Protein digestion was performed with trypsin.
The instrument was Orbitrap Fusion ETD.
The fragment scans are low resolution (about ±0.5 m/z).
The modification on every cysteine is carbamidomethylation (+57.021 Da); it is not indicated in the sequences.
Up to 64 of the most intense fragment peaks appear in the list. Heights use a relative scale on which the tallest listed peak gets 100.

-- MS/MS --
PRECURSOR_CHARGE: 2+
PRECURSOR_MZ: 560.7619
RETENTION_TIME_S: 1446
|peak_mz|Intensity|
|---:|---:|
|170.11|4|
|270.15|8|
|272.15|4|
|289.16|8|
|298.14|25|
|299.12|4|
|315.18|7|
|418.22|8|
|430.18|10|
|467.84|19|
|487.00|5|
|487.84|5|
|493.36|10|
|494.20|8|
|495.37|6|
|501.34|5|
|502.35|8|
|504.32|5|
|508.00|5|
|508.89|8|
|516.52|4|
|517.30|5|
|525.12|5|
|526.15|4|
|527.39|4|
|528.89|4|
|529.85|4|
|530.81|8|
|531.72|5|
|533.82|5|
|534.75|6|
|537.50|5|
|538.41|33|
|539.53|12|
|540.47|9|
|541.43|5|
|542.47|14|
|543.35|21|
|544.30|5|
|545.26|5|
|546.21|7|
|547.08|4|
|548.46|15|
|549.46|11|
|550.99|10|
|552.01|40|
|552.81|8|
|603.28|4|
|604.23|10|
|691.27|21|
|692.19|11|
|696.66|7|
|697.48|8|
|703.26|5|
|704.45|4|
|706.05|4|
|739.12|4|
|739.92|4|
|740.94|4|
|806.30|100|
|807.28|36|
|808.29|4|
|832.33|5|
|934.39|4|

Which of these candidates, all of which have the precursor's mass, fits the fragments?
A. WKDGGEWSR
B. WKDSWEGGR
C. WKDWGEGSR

WKDSWEGGR, option B. The number of matched b and y ions is 10 for A, 12 for B and 6 for C.

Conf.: 99%
Fragment ions: y3-NH3 at 272.15 | y3 at 289.16 | b2-NH3 at 298.14 | b2 at 315.18 | y4 at 418.22 | b3 at 430.18 | y8^2 at 467.84 | b4 at 517.30 | p-H2O^2 at 552.01 | y5 at 604.23 | y6 at 691.27 | y6 M+1 at 692.19 | b5 at 703.26 | y7 at 806.30 | y7 M+1 at 807.28 | b6 at 832.33 | y8 at 934.39